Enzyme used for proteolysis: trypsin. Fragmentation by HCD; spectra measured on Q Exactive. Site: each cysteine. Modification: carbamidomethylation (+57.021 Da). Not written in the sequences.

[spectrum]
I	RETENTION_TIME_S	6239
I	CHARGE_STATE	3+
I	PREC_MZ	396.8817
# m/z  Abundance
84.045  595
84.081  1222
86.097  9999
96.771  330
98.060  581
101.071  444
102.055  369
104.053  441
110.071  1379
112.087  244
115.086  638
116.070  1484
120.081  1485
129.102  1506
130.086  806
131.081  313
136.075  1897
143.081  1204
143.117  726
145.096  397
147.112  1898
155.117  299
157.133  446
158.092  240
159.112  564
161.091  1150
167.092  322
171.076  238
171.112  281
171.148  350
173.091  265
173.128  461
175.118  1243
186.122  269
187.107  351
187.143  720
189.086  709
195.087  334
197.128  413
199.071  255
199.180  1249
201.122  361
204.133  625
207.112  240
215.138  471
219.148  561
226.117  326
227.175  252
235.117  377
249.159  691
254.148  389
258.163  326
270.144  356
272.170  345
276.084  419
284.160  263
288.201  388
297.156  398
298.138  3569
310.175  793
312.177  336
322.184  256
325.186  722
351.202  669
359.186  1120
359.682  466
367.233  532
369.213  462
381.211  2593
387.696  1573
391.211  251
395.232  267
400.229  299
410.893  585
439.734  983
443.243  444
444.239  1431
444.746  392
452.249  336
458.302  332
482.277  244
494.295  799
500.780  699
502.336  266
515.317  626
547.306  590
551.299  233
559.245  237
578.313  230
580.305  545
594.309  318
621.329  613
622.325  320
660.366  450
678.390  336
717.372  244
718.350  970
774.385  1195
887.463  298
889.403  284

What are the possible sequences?
- STLLGHQTFGK (very strong, 99%)

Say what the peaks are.
| m/z | ion |
|---|---|
| 84.045 | imm Q-NH3 |
| 84.081 | imm K-NH3 |
| 86.097 | imm L/I |
| 101.071 | imm Q |
| 110.071 | imm H |
| 120.081 | imm F |
| 129.102 | y1-H2O |
| 130.086 | y1-NH3 |
| 147.112 | y1 |
| 161.091 | a2 |
| 171.076 | b2-H2O |
| 186.122 | y2-H2O |
| 187.107 | y2-NH3 |
| 189.086 | b2 |
| 204.133 | y2 |
| 284.160 | b3-H2O |
| 351.202 | y3 |
| 359.186 | y6^2 |
| 387.696 | y7^2 |
| 391.211 | precursor-NH3^3 |
| 444.239 | y8^2 |
| 452.249 | y4 |
| 500.780 | y9^2 |
| 551.299 | y10^2 |
| 580.305 | y5 |
| 774.385 | y7 |
| 887.463 | y8 |

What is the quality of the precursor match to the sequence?
-5.5 ppm, based on a calculated m/z of 396.8839.

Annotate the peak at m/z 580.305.
The peak at m/z 580.305 is assigned to y5, which represents the last 5 residues (QTFGK), charge 1+.

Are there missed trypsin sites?
No.